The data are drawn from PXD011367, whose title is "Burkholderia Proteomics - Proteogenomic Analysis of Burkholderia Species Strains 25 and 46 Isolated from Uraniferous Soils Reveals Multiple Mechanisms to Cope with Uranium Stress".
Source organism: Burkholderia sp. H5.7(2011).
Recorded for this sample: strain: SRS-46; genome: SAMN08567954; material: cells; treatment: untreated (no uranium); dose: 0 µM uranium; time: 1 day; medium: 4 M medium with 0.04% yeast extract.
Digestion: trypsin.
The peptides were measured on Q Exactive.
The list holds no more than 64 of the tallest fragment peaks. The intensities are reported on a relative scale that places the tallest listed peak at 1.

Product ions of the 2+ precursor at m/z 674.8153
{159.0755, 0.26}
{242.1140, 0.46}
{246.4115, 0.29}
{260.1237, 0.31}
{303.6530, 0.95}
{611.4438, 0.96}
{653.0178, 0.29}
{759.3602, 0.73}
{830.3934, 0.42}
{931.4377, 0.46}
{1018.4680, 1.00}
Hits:
- SATASTAGGHTMTR | very likely
Theoretical neutral mass: 1347.6201 Da
Explained intensity: 59%
Observed mass: 1347.616 Da
Residues whose order the peaks leave open: S1-A2, G8-R14
Fragment assignments: 159.0755 b2; 242.1140 b3-18; 260.1237 b3; 759.3602 y7; 830.3934 y8; 931.4377 y9; 1018.4680 y10